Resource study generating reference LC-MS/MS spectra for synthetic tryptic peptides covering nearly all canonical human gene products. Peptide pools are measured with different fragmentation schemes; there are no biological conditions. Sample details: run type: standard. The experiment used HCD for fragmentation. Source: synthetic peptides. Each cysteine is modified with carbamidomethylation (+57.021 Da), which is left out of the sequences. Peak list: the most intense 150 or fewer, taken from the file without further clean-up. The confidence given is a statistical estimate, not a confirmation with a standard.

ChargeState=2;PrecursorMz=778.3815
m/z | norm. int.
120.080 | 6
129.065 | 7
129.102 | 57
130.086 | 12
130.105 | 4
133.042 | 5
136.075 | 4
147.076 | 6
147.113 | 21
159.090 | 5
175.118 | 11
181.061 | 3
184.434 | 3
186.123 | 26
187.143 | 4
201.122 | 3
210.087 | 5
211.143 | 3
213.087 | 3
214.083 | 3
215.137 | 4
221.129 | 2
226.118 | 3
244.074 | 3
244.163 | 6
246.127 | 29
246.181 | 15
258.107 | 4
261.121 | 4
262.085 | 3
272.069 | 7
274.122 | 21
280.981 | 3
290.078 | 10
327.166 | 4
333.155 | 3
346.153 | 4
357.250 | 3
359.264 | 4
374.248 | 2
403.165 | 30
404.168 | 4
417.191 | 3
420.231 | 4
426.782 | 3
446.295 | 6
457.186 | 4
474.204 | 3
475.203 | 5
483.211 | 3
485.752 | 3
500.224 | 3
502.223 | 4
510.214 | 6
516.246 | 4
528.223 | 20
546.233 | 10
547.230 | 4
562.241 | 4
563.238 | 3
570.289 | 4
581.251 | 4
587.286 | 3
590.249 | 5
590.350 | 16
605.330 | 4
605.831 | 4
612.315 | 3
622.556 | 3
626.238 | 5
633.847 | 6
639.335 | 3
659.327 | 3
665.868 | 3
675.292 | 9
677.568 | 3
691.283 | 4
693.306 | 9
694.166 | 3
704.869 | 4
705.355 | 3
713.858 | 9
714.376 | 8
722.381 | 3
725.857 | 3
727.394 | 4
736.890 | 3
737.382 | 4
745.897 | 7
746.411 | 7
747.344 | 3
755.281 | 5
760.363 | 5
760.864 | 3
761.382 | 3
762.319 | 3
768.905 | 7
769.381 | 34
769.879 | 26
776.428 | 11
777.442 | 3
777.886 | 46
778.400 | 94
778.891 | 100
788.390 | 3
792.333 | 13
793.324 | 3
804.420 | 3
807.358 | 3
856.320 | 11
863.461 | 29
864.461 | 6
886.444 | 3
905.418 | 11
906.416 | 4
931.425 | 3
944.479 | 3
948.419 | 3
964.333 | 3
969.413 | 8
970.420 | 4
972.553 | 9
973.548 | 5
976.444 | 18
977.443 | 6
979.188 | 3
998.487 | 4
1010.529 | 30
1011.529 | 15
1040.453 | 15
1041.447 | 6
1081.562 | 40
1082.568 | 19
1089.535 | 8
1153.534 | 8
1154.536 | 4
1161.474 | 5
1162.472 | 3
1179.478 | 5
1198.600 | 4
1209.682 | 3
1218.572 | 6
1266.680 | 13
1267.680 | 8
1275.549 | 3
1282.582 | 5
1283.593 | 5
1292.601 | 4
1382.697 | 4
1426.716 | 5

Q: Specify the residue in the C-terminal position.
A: K = lysine.

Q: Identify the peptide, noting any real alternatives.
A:
1. ECGKAFSWGSSLVK [99%]

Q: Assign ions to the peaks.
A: immonium F 120.080, y1-H2O 129.102, y1-NH3 130.086, y1-H2O M+1 130.105, immonium C(cam) 133.042, y1 147.113, immonium W 159.090, int GK 186.123, int SL 201.122, y2 246.181, a2 262.085, b2-H2O 272.069, b2 290.078, int CGK 346.153, y3 359.264, int CGKA 417.191, y4 446.295, b4-H2O 457.186, b5-H2O 528.223, b5 546.233, b11-H2O^2 590.249, y6 590.350, y11^2 605.330, y11^2 M+1 605.831, y12^2 633.847, b6-H2O 675.292, b6 693.306, y13-NH3^2 705.355, y13^2 713.858, b7-H2O 762.319, prec-H2O^2 769.381, prec-H2O^2 M+1 769.879, y7 776.428, y8 863.461, y8 M+1 864.461, y9 1010.529, y9 M+1 1011.529, y10 1081.562, y10 M+1 1082.568, b11-H2O 1179.478, y12 1266.680, y12 M+1 1267.680, y13 1426.716

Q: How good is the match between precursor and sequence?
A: Computed m/z 778.3823, giving -1.0 ppm error.

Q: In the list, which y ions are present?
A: y1, y2, y3, y4, y6, y7, y8, y9, y10, y11, y12 and y13.